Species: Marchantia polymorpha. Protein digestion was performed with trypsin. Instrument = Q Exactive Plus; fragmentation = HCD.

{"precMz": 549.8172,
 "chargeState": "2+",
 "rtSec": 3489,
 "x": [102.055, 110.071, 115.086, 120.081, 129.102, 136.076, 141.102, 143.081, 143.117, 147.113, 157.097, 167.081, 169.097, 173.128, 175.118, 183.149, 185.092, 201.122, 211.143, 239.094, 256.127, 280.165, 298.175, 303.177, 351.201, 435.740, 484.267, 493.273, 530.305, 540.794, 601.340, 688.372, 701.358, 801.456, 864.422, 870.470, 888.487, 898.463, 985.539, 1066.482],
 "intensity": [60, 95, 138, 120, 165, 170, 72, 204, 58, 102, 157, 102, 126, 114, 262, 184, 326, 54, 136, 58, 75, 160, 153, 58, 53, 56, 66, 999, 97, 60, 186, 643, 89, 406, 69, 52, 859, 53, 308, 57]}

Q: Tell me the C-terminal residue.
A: Arginine, i.e. R.

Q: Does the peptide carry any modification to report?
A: No, nothing to report.

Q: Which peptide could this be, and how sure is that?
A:
1. IPSLSANIQR | 99%

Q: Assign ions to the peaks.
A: 493.273 (y9++), 888.487 (y8+), 688.372 (y6+), 801.456 (y7+), 185.092 (internal PS), 985.539 (y9+), 175.118 (y1+), 601.340 (y5+), 183.149 (a2+), 280.165 (b3-H2O+), 157.097 (internal PS-CO), 298.175 (b3+), 211.143 (b2+), 173.128 (internal SL-CO), 167.081 (internal PS-H2O), 530.305 (y4+), 484.267 (y9-H2O++), 303.177 (y2+), 435.740 (y8-H2O++), 201.122 (internal SL), 870.470 (y8-H2O+)